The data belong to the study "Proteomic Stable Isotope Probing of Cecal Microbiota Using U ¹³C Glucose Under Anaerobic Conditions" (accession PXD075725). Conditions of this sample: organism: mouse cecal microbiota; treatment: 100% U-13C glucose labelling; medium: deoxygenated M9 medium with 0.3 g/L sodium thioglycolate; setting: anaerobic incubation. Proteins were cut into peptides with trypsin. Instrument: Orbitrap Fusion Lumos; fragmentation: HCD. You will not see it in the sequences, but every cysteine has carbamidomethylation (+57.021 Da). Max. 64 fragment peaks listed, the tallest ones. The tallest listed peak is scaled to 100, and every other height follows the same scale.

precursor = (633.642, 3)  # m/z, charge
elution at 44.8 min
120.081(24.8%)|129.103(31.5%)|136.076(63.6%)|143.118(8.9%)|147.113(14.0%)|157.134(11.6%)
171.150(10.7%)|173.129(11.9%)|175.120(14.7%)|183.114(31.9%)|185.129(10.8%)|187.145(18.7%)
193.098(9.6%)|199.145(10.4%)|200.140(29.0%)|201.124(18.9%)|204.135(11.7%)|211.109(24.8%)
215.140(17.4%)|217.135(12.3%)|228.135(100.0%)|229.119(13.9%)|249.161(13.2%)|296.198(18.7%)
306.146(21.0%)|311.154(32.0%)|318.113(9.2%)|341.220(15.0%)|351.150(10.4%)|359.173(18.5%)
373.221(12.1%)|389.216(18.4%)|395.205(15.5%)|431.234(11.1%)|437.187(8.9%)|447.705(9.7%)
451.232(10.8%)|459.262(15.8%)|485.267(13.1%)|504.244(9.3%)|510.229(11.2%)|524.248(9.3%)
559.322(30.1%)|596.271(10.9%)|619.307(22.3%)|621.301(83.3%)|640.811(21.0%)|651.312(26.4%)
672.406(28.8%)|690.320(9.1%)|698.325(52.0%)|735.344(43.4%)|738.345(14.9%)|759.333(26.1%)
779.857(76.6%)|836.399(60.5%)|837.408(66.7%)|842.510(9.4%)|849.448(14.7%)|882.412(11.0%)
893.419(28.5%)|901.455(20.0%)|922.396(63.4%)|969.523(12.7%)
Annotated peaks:
| m/z | ion |
|---|---|
| 147.113 | y1 |
| 204.135 | y2 |
| 389.216 | y4 |
| 504.244 | y5 |
| 651.312 | y6 |
| 837.408 | y8 |
| 640.811 | y12²⁺ |
| 698.325 | y13²⁺ |
| 779.857 | y14²⁺ |
| 836.399 | y15²⁺ |
| 893.419 | y16²⁺ |
| 228.135 | b2 |
| 341.220 | b3 |
| 619.307 | b5 |
| 129.103 | y1-H2O |
| 211.109 | b2-NH3 |
| 200.140 | a2 |
| 120.081 | F immonium |
| 136.076 | Y immonium |
Candidate peptides:
1. LNIYDADEKSVFDANGK | 0.98
Modified residues: none
Calculated mass: 1897.9058 Da
Measured neutral mass: 1897.904 Da
Order not fixed by the main ion series: A6-K9, S10-V11, A14-N15
Likely co-fragmented peptide: SLEHEYYPFNPEGYR, 3+, precursor 634.29. Ions: y1 175.120, b2 201.124, y3 395.205, y4 524.248, b5 596.271, y5 621.301, y6 735.344, b6 759.333, y7 882.412, b7 922.396